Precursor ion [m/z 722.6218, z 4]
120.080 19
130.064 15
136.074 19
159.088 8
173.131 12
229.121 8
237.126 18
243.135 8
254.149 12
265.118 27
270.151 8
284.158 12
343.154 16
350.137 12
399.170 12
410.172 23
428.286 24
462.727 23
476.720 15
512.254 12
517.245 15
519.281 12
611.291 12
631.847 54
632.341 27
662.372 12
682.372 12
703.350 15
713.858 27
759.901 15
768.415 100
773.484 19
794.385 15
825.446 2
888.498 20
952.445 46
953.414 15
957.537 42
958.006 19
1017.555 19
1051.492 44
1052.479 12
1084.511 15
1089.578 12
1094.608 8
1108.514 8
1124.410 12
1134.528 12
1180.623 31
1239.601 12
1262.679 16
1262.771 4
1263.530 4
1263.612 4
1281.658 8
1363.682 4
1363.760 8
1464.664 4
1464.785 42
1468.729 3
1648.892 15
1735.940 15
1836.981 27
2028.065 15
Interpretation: GTLEGHNGWVTSLATTPAHPDLLLSGSR, probable
Molecular formula: C126H199N37O41 | Calculated mass: 2886.4624 Da | Precursor mass error: -1.5 ppm | Matched intensity: 48% | Bond coverage: 11 of 27 | Observed mass: 2886.458 Da
Fragment ions:
| m/z | ion |
|---|---|
| 519.281 | y5 |
| 957.537 | y9 |
| 1094.608 | y10 |
| 1262.679 | y12 |
| 631.847 | y12^2+ |
| 682.372 | y13^2+ |
| 1464.785 | y14 |
| 768.415 | y15^2+ |
| 1648.892 | y16 |
| 1735.940 | y17 |
| 1836.981 | y18 |
| 952.445 | b9 |
| 476.720 | b9^2+ |
| 1051.492 | b10 |
| 759.901 | y15-NH3^2+ |
| 254.149 | b3-H2O |
| 517.245 | b10-H2O^2+ |
| 1134.528 | b11-H2O |
| 611.291 | b12-H2O^2+ |
| 703.350 | b14-H2O^2+ |
| 229.121 | internal-DL |
| 243.135 | internal-LE |

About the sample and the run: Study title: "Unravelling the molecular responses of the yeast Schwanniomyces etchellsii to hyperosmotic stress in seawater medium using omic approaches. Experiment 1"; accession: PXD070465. Experimental condition: organism: Schwanniomyces etchellsii; strain: CECT 11406; material: yeast cells. Proteolysis: trypsin. MS/MS acquired on TripleTOF 6600+.